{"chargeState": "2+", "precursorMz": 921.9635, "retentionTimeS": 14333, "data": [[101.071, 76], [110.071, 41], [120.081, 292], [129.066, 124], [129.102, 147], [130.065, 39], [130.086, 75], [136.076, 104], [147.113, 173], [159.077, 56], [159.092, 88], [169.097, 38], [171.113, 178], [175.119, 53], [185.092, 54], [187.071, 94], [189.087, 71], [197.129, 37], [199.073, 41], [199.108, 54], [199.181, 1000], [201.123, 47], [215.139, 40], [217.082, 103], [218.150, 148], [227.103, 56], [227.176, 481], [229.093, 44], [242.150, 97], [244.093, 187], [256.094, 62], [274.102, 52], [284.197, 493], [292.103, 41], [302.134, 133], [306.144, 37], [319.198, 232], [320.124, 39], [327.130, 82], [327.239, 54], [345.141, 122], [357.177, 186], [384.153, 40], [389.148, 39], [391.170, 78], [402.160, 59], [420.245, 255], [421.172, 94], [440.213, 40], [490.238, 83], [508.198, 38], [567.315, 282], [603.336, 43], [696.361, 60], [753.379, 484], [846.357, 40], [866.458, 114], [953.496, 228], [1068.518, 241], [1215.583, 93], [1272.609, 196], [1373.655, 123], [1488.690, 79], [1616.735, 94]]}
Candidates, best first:
1. LLGADTGFDSIGEFTTAK (prob. 0.99)
Molecular formula: C82H127N19O29 | Calculated mass: 1841.9047 Da | Precursor mass error: +4.2 ppm | Share of listed intensity explained: 83% | Measured neutral mass: 1841.912 Da | Order not shown by the fragments: none
Assignments: 101.07 is int GA-CO, 120.08 is F immonium, 129.07 is int GA, 129.10 is y(1)-H2O, 130.09 is y(1)-NH3, 147.11 is y(1), 159.08 is int TG, 171.11 is int LG, 187.07 is int AD, 189.09 is int DT-CO, 199.07 is int DT-H2O, 199.18 is a(2), 201.12 is y(2)-NH3, 217.08 is int DT, 218.15 is y(2), 227.18 is b(2), 242.15 is int LGA, 244.09 is int GAD, 256.09 is int DTG-H2O, 274.10 is int DTG, 284.20 is b(3), 306.14 is int TGF, 319.20 is y(3), 320.12 is int GFD, 345.14 is int GADT, 357.18 is int LGAD, 420.25 is y(4), 421.17 is int DTGF, 567.32 is y(5), 696.36 is y(6), 753.38 is y(7), 866.46 is y(8), 953.50 is y(9), 1068.52 is y(10), 1215.58 is y(11), 1272.61 is y(12), 1373.66 is y(13), 1488.69 is y(14), 1616.74 is y(16)

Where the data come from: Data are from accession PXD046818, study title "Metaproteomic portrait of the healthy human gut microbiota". Sample details: organism: human gut metagenome; material: feces; clinical group: healthy. Proteolysis was carried out with trypsin. Acquisition: HCD on orbitrap.